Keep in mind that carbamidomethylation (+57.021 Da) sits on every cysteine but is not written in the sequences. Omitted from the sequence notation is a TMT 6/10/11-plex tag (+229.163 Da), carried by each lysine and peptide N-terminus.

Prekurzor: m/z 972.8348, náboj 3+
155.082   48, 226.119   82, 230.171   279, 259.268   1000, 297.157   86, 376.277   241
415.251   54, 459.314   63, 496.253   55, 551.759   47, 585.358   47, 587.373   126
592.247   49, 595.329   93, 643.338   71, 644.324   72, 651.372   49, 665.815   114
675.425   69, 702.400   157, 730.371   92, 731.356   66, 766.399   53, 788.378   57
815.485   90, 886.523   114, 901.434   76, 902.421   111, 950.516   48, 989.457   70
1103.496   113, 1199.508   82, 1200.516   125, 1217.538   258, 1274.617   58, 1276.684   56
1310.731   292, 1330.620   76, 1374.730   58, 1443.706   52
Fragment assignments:
376.277	y1 +K
651.372	y3 +QM[Oxidation]
766.399	y4 +D
950.516	y6 +AI
1374.730	y11
415.251	b2 +AN
644.324	b4 +NN[Deamidated]
731.356	b5 +S
788.378	b6 +G
902.421	b7 +N
989.457	b8 +S
1103.496	b9 +N
1217.538	b10 +N
1330.620	b11 +L
1443.706	b12 +L
459.314	y2-CH4SO
587.373	y3-CH4SO
702.400	y4-CH4SO
815.485	y5-CH4SO
886.523	y6-CH4SO
1310.731	y11-CH4SO
1200.516	b10-NH3
226.119	int(PGA)
297.157	int(PGAA)
496.253	int(PGAAQA)
230.171	whole tag
Putative IDs:
- ANNN[Deamidated]SGNSNNLLVPGAAQAIDQM[Oxidation]K (50%)
- ANN[Deamidated]NSGNSNNLLVPGAAQAIDQM[Oxidation]K (40%)
Localization is not certain.
Protein's organism: Bacillus subtilis | Precursor neutral mass: 2915.483 Da

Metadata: The sample originates from Bacillus subtilis PY79. The proteins had been digested by trypsin. Which instrument? Orbitrap Fusion.